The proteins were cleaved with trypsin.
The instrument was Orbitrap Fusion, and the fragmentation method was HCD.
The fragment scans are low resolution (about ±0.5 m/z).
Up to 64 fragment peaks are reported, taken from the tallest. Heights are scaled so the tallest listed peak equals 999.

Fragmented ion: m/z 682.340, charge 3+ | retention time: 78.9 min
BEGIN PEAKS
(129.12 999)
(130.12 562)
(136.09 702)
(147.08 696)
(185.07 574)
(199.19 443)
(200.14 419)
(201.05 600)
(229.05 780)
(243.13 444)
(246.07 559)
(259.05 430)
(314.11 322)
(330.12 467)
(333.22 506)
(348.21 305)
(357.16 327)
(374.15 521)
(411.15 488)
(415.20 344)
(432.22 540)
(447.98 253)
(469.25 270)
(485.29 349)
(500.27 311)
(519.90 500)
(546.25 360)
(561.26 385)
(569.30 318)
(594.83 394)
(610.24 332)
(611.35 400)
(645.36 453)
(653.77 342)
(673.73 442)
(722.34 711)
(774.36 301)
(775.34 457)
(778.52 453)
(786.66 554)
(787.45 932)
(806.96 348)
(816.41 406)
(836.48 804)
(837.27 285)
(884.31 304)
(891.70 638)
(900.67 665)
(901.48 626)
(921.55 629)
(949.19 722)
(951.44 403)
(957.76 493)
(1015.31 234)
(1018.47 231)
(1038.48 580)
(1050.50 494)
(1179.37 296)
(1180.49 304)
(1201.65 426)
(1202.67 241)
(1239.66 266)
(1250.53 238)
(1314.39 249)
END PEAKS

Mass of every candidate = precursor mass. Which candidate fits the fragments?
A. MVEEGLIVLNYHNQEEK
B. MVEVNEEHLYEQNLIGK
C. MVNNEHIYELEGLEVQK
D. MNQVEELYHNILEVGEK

Chosen: D (MNQVEELYHNILEVGEK). Matching b and y ions: 4 for A, 3 for B, 5 for C and 18 for D.

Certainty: 99%
Matched peaks: y1-H2O (129.12); immonium Y (136.09); y1 (147.08); b2 (246.07); y3 (333.22); b3 (374.15); y4 (432.22); y9++ (519.90); y5 (561.26); y12++ (722.34); y7 (787.45); y14++ (836.48); y15++ (900.67); y16++ (957.76); y9 (1038.48); y10 (1201.65); y10 13C (1202.67)